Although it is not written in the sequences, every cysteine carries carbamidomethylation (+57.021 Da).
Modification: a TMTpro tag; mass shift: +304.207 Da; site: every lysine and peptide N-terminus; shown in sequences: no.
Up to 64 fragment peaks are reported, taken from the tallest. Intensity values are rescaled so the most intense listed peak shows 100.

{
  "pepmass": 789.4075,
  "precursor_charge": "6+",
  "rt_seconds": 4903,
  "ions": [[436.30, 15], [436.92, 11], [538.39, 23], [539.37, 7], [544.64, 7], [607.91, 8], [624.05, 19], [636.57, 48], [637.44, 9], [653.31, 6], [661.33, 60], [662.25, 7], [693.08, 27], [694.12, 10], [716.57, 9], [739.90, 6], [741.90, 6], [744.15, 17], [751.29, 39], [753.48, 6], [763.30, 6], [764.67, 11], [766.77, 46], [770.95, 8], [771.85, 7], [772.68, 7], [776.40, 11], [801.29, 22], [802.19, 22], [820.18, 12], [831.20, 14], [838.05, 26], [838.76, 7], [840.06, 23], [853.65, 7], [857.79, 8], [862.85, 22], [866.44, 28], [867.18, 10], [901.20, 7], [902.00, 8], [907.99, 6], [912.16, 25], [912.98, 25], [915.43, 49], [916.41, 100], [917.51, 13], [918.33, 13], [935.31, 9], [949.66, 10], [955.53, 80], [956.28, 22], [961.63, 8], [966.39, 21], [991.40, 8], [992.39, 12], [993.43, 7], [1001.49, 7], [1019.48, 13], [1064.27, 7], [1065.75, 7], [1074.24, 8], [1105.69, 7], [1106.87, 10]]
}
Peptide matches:
- VVRPDSELGERPPEDNQSFQYDHEAFLGKEDSK (0.99)
Modified residues: only the fixed ones
Molecular formula: C189[13C]21H323N49[15N]6O68
Mass error: -0.4 ppm
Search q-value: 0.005
Source protein: Reticulocalbin-1 (RCN1, Q15293)
Residues: 38-70
Species: Homo sapiens
Residues whose order the peaks leave open: V1-D5, S6-E14, D15-S18, F19-Q20, Y21-D22, E24-A25, F26-L27, K29-E30, S32-K33
Ion assignments:
m/z 436.30: b(5)++
m/z 538.39: y(2)
m/z 539.37: y(2) 13C
m/z 607.91: y(5)++
m/z 636.57: y(6)++
m/z 653.31: y(3)
m/z 766.77: y(8)++
m/z 770.95: b(18)+++
m/z 853.65: b(5)-H2O
m/z 866.44: y(10)++
m/z 935.31: y(11)++
m/z 955.53: b(22)+++
m/z 956.28: y(19)+++
m/z 1074.24: y(13)++

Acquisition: The sample is from Homo sapiens. Sample details: strain: HEK293T; material: cell lysate, soluble fraction after heating; treatment: thermal gradient 42-62 °C (PISA); fraction: 2. Digestion of the proteins employed trypsin. Peptides were fragmented with CID and the spectra were recorded on Orbitrap Eclipse. Fragment masses are of low resolution, good to about 0.5 m/z.